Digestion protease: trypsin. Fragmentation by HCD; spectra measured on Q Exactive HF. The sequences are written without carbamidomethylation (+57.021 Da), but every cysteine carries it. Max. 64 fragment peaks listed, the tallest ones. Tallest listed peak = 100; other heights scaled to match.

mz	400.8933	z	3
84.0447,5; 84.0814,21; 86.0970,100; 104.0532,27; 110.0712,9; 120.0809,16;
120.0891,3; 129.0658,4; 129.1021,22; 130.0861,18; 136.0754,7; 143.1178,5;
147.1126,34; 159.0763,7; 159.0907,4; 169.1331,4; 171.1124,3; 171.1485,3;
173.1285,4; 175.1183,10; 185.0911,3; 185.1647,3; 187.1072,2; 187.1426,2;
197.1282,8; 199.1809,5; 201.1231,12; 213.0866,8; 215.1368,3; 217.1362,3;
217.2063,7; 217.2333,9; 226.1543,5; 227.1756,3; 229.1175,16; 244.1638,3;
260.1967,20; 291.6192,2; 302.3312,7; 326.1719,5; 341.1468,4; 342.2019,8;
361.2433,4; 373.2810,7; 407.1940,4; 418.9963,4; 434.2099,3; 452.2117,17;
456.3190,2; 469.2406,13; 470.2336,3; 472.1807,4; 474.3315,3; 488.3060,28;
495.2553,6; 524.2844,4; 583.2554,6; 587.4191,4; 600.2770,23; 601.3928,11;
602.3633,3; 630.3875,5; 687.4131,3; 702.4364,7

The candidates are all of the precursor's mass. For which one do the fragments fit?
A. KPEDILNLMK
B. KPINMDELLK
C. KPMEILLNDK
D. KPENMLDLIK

D
Per candidate, the matched b and y ions number 3 for A, 5 for B, 2 for C and 9 for D.

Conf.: near certain, 99%
Fragment assignments: L/I immonium at 86.0970, y1+ at 147.1126, y4+ at 488.3060, M immonium at 104.0532, b5+ at 600.2770, y1-H2O+ at 129.1021, K-NH3 immonium at 84.0814, y2+ at 260.1967, y1-NH3+ at 130.0861, b4-NH3+ at 452.2117, internal-LD at 229.1175, b4+ at 469.2406, internal-LD-CO at 201.1231, y5+ at 601.3928, internal-LDL at 342.2019, y3+ at 373.2810, b5-NH3+ at 583.2554, b2+ at 226.1543, E-H2O immonium at 84.0447, internal-LI-CO at 199.1809, internal-PEN at 341.1468, internal-LI at 227.1756, y3++ at 187.1426